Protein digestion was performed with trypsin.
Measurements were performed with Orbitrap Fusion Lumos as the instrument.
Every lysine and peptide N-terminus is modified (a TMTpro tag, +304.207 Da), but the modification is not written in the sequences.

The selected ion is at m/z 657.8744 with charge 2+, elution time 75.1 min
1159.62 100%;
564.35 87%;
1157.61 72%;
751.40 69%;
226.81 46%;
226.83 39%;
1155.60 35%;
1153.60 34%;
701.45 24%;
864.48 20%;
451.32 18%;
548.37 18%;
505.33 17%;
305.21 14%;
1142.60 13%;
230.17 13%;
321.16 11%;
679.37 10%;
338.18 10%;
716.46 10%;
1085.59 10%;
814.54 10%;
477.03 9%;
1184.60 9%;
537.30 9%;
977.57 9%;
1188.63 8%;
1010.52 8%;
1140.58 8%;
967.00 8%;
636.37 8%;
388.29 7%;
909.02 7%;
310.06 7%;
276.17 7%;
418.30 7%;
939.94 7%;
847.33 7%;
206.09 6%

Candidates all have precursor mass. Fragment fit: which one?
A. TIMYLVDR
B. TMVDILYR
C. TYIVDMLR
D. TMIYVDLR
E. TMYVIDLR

TMVDILYR, listed as B.

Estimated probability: 99%
Fragment assignments: {"whole tag": 305.21, "y2-NH3": 321.16, "y2": 338.18, "b2": 537.30, "y4": 564.35, "b3": 636.37, "y5": 679.37, "b4": 751.40, "b5": 864.48, "b6": 977.57}